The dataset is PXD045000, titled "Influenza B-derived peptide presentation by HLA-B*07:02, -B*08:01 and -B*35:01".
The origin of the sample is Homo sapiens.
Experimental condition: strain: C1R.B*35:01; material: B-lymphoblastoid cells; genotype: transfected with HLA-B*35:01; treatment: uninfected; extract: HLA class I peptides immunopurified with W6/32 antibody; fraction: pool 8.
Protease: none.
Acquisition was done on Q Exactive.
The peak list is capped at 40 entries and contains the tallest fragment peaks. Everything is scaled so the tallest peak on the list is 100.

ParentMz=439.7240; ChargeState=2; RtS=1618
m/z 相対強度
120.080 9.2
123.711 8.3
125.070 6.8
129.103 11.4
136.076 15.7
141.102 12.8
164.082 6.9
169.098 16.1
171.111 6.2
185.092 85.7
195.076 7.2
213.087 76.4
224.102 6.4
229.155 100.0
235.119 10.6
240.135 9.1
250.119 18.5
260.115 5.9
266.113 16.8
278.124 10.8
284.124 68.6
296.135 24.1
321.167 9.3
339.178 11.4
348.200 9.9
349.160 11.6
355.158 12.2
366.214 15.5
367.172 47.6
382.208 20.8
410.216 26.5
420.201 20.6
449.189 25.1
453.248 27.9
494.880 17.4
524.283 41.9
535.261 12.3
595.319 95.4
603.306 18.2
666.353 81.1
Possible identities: {"DPAAASHPL": "99%"}
Modified residues: none
Elemental formula: C38H59N11O13
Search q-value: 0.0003
Protein: Interferon-induced GTP-binding protein Mx1 (MX1, P20591)
Annotation:
141.10	int PA-28
169.10	int PA
185.09	a2
195.08	b2-18
213.09	b2
229.16	y2
235.12	int HP
240.14	int PAA
266.11	b3-18
278.12	int ASH-18
284.12	b3
296.14	int ASH
348.20	y3-18
355.16	b4
366.21	y3
367.17	int AASH
382.21	y8^2+
453.25	y4
524.28	y5
535.26	int PAAASH
595.32	y6
666.35	y7